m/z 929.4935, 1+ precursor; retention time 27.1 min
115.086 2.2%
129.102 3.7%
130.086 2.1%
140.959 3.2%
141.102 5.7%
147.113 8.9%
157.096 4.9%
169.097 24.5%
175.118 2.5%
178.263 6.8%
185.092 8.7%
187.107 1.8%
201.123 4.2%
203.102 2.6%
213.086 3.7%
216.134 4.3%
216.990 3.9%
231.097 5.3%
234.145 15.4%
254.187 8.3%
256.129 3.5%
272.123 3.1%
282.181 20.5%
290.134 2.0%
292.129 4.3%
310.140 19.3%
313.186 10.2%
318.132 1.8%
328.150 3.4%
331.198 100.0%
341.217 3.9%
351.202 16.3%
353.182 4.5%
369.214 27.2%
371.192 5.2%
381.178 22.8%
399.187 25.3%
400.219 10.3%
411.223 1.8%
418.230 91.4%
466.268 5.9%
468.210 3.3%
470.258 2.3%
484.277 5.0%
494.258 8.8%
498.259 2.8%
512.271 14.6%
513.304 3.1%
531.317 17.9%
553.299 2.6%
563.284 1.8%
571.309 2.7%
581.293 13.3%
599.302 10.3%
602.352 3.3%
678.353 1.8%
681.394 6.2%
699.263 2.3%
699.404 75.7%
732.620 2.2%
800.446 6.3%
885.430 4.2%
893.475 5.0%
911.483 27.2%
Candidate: ETPAISPSK - high, 99%
Elemental formula: C40H68N10O15
Mass error: -0.4 ppm
Matched intensity: 84%
Backbone bonds with an ion: 8 of 8
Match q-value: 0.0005
Species: Homo sapiens
Neutral mass: 928.486 Da
Order not fixed by the main ion series: none
Annotated peaks:
115.086 2.2% "unknown"
129.102 3.7% "y1-H2O"
130.086 2.1% "unknown"
140.959 3.2% "unknown"
141.102 5.7% "int(PA-CO)"
147.113 8.9% "y1"
157.096 4.9% "int(SP-CO)"
169.097 24.5% "int(PA)"
175.118 2.5% "unknown"
178.263 6.8% "unknown"
185.092 8.7% "int(SP)"
187.107 1.8% "unknown"
201.123 4.2% "int(IS)"
203.102 2.6% "a2"
213.086 3.7% "unknown"
216.134 4.3% "y2-H2O"
216.990 3.9% "unknown"
231.097 5.3% "b2"
234.145 15.4% "y2"
254.187 8.3% "unknown"
256.129 3.5% "unknown"
272.123 3.1% "int(SPS)"
282.181 20.5% "int(PAI)"
290.134 2.0% "unknown"
292.129 4.3% "unknown"
310.140 19.3% "unknown"
313.186 10.2% "y3-H2O"
318.132 1.8% "unknown"
328.150 3.4% "b3"
331.198 100.0% "y3"
341.217 3.9% "unknown"
351.202 16.3% "unknown"
353.182 4.5% "unknown"
369.214 27.2% "int(PAIS)"
371.192 5.2% "a4"
381.178 22.8% "b4-H2O"
399.187 25.3% "b4"
400.219 10.3% "y4-H2O"
411.223 1.8% "unknown"
418.230 91.4% "y4"
466.268 5.9% "int(PAISP)"
468.210 3.3% "unknown"
470.258 2.3% "unknown"
484.277 5.0% "a5"
494.258 8.8% "b5-H2O"
498.259 2.8% "unknown"
512.271 14.6% "b5"
513.304 3.1% "y5-H2O"
531.317 17.9% "y5"
553.299 2.6% "int(PAISPS)"
563.284 1.8% "unknown"
571.309 2.7% "a6"
581.293 13.3% "b6-H2O"
599.302 10.3% "b6"
602.352 3.3% "y6"
678.353 1.8% "b7-H2O"
681.394 6.2% "y7-H2O"
699.263 2.3% "unknown"
699.404 75.7% "y7"
732.620 2.2% "unknown"
800.446 6.3% "y8"
885.430 4.2% "unknown"
893.475 5.0% "unknown"
911.483 27.2% "p-H2O"

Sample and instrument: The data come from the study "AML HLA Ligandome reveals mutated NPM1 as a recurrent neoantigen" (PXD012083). The sample is from Homo sapiens. The study profiles HLA class I and class II (HLA-DR) ligandomes of primary acute myeloid leukemia tumor samples and two AML cell lines to look for endogenous neoantigens from recurrent shared mutations such as NPM1. Thirteen patient PBMC samples were each measured three times with complementary acquisition methods on an Orbitrap Elite, and the cell lines were measured on a Fusion Lumos. Which protease was used? None; the peptides were measured undigested. Fragmented using HCD.